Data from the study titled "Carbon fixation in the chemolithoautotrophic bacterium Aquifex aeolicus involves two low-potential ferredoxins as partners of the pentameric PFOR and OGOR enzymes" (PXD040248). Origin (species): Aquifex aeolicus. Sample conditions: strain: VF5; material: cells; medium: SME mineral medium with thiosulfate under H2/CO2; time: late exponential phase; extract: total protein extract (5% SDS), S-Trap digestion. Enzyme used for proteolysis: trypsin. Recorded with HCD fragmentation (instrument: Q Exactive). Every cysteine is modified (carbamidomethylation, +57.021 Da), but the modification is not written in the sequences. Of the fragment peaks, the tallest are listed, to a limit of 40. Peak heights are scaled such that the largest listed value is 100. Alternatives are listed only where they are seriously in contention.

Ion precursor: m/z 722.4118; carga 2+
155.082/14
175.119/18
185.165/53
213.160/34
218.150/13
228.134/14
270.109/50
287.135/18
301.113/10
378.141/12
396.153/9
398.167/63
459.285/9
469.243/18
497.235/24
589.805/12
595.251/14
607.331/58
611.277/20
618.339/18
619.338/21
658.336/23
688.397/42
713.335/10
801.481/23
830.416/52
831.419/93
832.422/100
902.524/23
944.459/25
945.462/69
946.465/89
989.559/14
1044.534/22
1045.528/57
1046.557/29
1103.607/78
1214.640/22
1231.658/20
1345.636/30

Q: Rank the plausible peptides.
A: IVQGGSTITQQLAK
ID confidence: near certain, 99%
Alternative assignments: -

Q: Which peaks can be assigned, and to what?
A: 218.150 [y2]; 459.285 [y4]; 688.397 [y6]; 801.481 [y7]; 902.524 [y8]; 989.559 [y9]; 1103.607 [y11]; 1231.658 [y12]; 213.160 [b2]; 1214.640 [y12-17]; 607.331 [y12-18(2+)]; 185.165 [a2]

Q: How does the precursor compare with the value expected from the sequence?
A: The error is -0.2 ppm, given a calculated m/z of 722.4119.

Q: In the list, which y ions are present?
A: y2, y4, y6, y7, y8, y9, y11 and y12.

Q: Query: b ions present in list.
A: b2.

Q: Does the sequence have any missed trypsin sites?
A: No, none.